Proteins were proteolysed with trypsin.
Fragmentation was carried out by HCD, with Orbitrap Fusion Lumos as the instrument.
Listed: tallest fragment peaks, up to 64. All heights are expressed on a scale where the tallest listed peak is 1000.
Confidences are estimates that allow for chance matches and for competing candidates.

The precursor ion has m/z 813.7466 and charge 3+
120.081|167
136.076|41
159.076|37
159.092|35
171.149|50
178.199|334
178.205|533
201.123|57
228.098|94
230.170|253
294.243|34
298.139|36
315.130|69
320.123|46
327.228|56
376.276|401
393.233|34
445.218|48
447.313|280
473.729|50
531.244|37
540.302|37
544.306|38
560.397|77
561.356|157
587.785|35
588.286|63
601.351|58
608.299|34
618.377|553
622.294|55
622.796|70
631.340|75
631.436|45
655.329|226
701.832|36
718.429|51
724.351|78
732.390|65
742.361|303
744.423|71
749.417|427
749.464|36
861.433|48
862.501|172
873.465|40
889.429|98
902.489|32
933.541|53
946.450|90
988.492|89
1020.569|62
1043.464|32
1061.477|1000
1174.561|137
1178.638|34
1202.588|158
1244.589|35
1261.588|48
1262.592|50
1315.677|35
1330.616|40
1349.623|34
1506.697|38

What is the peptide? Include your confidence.
[TMT6plex]-YFDSFGDLSSASAIMGNAK[TMT6plex] (prob. 99%)

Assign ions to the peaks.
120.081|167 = imm(F)
136.076|41 = imm(Y)
159.076|37 = internal SA
159.092|35 = ?
171.149|50 = ?
178.199|334 = ?
178.205|533 = ?
201.123|57 = internal LS
228.098|94 = ?
230.170|253 = cleaved tag
294.243|34 = ?
298.139|36 = ?
315.130|69 = ?
320.123|46 = internal FGD
327.228|56 = ?
376.276|401 = y1
393.233|34 = b1
445.218|48 = ?
447.313|280 = y2
473.729|50 = ?
531.244|37 = ?
540.302|37 = b2
544.306|38 = ?
560.397|77 = ?
561.356|157 = y3
587.785|35 = ?
588.286|63 = ?
601.351|58 = y4-NH3
608.299|34 = ?
618.377|553 = y4
622.294|55 = ?
622.796|70 = ?
631.340|75 = ?
631.436|45 = ?
655.329|226 = b3
701.832|36 = ?
718.429|51 = ?
724.351|78 = b4-H2O
732.390|65 = y5-NH3
742.361|303 = b4
744.423|71 = ?
749.417|427 = y5
749.464|36 = ?
861.433|48 = a5
862.501|172 = y6
873.465|40 = ?
889.429|98 = b5
902.489|32 = ?
933.541|53 = y7
946.450|90 = b6
988.492|89 = ?
1020.569|62 = y8
1043.464|32 = b7-H2O
1061.477|1000 = b7
1174.561|137 = b8
1178.638|34 = y10
1202.588|158 = ?
1244.589|35 = ?
1261.588|48 = b9
1262.592|50 = b9 M+1
1315.677|35 = ?
1330.616|40 = b10-H2O
1349.623|34 = ?
1506.697|38 = b12

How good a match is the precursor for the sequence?
Since the calculated m/z is 813.7471, the error works out to -0.6 ppm.

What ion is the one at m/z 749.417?
m/z 749.417: y5, the last 5 residues (MGNAK), charge 1+.

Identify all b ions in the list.
b1, b2, b3, b4, b5, b6, b7, b8, b9 and b12.

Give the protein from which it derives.
Hemoglobin subunit beta-1 (Hbb-b1, P02088), residues 42 to 60; number of other genes with the same peptide: 3.